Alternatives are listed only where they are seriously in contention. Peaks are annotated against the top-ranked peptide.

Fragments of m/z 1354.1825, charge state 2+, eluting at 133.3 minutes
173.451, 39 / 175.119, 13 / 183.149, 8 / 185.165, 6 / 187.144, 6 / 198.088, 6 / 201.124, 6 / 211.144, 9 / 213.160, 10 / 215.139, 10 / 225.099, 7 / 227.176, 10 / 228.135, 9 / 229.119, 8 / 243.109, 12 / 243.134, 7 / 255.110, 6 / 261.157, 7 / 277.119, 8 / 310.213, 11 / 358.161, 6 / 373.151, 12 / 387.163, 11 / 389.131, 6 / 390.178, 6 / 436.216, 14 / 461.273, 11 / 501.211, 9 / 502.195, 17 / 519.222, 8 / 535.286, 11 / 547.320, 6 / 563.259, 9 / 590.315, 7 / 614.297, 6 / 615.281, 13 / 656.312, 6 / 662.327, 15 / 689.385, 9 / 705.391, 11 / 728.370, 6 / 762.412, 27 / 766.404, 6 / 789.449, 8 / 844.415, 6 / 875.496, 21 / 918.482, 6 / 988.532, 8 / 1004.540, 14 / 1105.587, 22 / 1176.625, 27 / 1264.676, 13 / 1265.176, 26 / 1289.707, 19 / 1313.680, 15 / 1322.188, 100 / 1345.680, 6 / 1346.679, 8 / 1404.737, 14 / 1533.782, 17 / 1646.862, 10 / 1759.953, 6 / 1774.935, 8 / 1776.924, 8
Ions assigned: 175.119 [y1], 547.320 [y5], 789.449 [y7], 918.482 [y8], 387.163 [b3], 255.110 [b2-NH3], 1322.188 [parent-CH4SO^2], 1345.680 [parent-NH3^2]
Interpretation: DRDGFVM(+15.99)GEGAGILILEELESALTR (60%); alternatively other (40%)

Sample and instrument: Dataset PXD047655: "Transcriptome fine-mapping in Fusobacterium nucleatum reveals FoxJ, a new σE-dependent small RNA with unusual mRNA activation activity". The material is from Fusobacterium nucleatum subsp. nucleatum ATCC 23726. The sample: strain: ATCC 23726; material: cells; genome: NZ_CP028109.1. Protease: trypsin. Note that the data were acquired on Orbitrap Fusion with HCD fragmentation.